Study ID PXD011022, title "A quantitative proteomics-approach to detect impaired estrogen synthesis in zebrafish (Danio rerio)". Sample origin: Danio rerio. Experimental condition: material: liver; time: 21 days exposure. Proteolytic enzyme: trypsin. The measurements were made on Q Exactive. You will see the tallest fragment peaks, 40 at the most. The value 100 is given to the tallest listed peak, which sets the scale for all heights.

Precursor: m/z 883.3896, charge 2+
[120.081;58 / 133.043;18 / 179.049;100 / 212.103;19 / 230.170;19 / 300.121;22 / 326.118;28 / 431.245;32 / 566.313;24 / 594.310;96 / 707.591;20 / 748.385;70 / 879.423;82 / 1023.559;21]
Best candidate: (+229.16)-NSYPGMITDTMFC(+57.02)
Certainty: 0.99
Modifications: a TMT 6/10/11-plex tag on the N-terminus and carbamidomethylation on C13
Monoisotopic mass: 1764.7724 Da
Backbone bonds with an ion: 6 of 12
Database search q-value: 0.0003
Observed mass: 1764.765 Da
Peptide ends: one end was not made by the enzyme
Stretches of unproven order: N1-S2, P4-G5, I7-M11
Identified fragments: 179.049 [y1]; 594.310 [b3]; 879.423 [b6]; 748.385 [b5]; 120.081 [immonium F]; 431.245 [b2]; 326.118 [y2]; 566.313 [a3]; 230.170 [tag ion]; 133.043 [immonium C(cam)]